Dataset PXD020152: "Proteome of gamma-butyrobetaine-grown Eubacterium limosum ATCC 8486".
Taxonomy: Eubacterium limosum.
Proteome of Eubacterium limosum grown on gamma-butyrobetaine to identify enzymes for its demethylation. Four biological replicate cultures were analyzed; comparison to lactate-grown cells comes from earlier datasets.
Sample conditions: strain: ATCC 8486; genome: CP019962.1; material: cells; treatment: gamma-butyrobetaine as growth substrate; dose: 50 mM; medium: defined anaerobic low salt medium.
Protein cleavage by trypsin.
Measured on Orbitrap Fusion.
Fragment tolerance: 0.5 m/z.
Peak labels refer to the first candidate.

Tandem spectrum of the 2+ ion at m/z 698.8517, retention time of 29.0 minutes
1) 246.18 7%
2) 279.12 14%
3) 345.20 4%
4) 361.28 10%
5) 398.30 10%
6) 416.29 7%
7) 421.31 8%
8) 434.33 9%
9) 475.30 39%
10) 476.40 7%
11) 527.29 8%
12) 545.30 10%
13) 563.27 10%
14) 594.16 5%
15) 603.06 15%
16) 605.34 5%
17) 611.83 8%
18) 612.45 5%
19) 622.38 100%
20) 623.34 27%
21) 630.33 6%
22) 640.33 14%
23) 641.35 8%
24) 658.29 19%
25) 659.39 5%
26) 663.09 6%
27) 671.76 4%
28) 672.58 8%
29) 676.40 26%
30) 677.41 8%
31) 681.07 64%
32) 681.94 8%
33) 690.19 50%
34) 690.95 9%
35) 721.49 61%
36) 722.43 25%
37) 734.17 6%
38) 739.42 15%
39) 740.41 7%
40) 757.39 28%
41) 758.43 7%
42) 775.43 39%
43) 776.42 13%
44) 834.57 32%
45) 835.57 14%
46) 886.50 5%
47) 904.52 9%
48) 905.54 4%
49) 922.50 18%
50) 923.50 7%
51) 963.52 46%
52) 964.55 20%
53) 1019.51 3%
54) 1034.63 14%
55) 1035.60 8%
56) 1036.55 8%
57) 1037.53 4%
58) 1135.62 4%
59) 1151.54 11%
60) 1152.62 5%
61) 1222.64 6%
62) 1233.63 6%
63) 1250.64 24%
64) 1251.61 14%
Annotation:
622.38,y5
721.49,y6
690.19,parent-H2O++
963.52,y8
475.30,y4
775.43,b8
834.57,y7
757.39,b8-H2O
623.34,y5 isotope
676.40,b7
722.43,y6 isotope
1250.64,b12
964.55,y8 isotope
658.29,b7-H2O
922.50,b9
603.06,y11-H2O++
835.57,y7 isotope
1251.61,b12 isotope
1034.63,y9
776.42,b8 isotope
1151.54,b11
563.27,b6
545.30,b6-H2O
361.28,y3
904.52,b9-H2O
434.33,b5
1035.60,y9 isotope
611.83,y11++
1036.55,b10
677.41,b7 isotope
923.50,b9 isotope
476.40,y4 isotope
416.29,b5-H2O
246.18,y2
1233.63,b12-NH3
605.34,y5-NH3
659.39,b7-H2O isotope
1152.62,b11 isotope
1135.62,y10
1037.53,b10 isotope
345.20,b4-H2O
905.54,b9-H2O isotope
1019.51,b10-NH3
Peptide call: SSSTAELVFNDVK 0.99
Theoretical neutral mass: 1395.6882 Da
Precursor mass error: +0.5 ppm
Explained intensity: 78%
Backbone bonds with an ion: 11 of 12
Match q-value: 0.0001
Precursor neutral mass: 1395.689 Da
Order taken from the database: none